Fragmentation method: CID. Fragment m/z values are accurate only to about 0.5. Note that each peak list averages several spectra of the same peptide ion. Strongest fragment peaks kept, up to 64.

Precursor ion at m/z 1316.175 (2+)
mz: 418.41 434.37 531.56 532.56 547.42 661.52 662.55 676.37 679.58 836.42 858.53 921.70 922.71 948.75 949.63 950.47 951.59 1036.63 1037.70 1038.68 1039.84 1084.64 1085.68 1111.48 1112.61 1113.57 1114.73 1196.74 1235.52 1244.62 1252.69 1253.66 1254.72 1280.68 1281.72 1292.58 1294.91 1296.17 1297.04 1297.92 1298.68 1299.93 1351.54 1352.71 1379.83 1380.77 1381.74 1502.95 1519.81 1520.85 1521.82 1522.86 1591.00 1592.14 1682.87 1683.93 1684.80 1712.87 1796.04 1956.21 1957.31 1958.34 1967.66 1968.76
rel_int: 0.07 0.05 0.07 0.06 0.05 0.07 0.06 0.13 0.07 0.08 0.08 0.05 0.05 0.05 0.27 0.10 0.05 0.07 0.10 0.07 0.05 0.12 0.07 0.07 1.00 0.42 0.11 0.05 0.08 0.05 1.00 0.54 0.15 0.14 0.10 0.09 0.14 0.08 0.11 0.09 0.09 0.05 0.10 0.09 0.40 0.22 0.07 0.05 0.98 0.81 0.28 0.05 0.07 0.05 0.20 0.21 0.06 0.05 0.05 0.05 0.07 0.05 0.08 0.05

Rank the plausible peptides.
[+304.2054]-EIEC[+57.0215]LYPAVPSFLEYVQNR [99%]

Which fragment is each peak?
{"679.58": "y5", "1252.69": "y10", "1351.54": "y11", "1519.81": "y13", "1682.87": "y14", "434.37": "b1", "547.42": "b2", "676.37": "b3", "836.42": "b4", "949.63": "b5", "1112.61": "b6", "1280.68": "b8", "1379.83": "b9", "661.52": "y5-H2O", "1084.64": "a6", "950.47": "b5 13C", "1113.57": "b6 13C", "1253.66": "y10 13C", "1281.72": "b8 13C", "1352.71": "y11 13C", "1380.77": "b9 13C", "1520.85": "y13 13C", "1683.93": "y14 13C"}

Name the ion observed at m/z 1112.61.
Assignment for m/z 1112.61: b6, i.e. the first 6 residues (EIECLY), charge 1+.